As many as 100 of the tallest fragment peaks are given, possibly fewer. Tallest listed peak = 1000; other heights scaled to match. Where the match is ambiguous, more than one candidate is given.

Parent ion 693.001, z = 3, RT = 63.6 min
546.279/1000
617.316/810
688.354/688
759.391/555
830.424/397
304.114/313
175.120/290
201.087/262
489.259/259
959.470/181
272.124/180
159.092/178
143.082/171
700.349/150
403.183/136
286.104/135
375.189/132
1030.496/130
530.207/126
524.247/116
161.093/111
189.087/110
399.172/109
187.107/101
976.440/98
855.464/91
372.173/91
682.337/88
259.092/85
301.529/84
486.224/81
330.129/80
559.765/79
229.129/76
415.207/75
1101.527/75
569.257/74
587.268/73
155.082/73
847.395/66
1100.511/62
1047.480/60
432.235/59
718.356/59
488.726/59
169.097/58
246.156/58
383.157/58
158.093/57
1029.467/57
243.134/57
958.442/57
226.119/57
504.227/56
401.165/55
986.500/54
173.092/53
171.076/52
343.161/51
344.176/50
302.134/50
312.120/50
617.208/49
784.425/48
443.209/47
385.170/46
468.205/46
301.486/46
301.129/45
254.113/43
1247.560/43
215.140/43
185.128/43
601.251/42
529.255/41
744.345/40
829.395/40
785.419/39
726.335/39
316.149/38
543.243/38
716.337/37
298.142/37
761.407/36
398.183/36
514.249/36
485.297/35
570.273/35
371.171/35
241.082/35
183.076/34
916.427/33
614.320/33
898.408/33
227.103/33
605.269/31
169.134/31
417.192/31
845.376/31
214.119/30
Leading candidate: TSDVTTIEEAAEAAAAGGWAR
Assignment confidence: 99%
Modifications: none | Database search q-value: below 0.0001 | Precursor neutral mass: 2075.981 Da | Residues whose order the peaks leave open: T1-S2
Ions assigned: 143.082 = internal-AA | 158.093 = y1-NH3 | 159.092 = imm. W | 161.093 = a2 | 171.076 = b2-H2O | 173.092 = internal-EA-CO | 175.120 = y1 | 183.076 = internal-EA-H2O | 189.087 = b2 | 201.087 = internal-EA | 214.119 = internal-AAA | 215.140 = internal-TI | 229.129 = y2-NH3 | 241.082 = internal-EE-H2O | 243.134 = internal-IE | 246.156 = y2 | 254.113 = internal-EAA-H2O | 259.092 = internal-EE | 272.124 = internal-EAA | 286.104 = b3-H2O | 298.142 = internal-DVT-H2O | 301.129 = internal-GGW | 302.134 = internal-SDV | 304.114 = b3 | 312.120 = internal-EEA-H2O | 316.149 = internal-DVT | 330.129 = internal-EEA | 343.161 = internal-AAEA | 375.189 = a4 | 385.170 = b4-H2O | 401.165 = internal-EEAA | 403.183 = b4 | 415.207 = y3-NH3 | 432.235 = y3 | 486.224 = b5-H2O | 489.259 = y4 | 504.227 = b5 | 529.255 = y5-NH3 | 546.279 = y5 | 587.268 = b6-H2O | 605.269 = b6 | 617.316 = y6 | 688.354 = y7 | 700.349 = b7-H2O | 718.356 = b7 | 759.391 = y8 | 829.395 = b8-H2O | 830.424 = y9 | 847.395 = b8 | 958.442 = b9-H2O | 959.470 = y10 | 976.440 = b9 | 1029.467 = b10-H2O | 1030.496 = y11 | 1047.480 = b10 | 1100.511 = b11-H2O | 1101.527 = y12 | 1247.560 = b12

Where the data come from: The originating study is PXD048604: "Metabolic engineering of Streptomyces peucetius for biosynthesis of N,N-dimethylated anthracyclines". Species: Streptomyces peucetius subsp. caesius. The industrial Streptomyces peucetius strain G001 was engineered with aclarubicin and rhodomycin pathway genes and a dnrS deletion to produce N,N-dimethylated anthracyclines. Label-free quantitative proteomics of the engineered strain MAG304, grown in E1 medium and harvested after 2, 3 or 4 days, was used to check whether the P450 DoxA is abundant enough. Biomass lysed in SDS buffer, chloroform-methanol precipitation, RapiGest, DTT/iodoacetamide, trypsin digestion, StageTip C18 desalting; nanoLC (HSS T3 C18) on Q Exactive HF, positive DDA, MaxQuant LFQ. The sample was digested using trypsin. MS instrument: Q Exactive HF | fragmentation: HCD.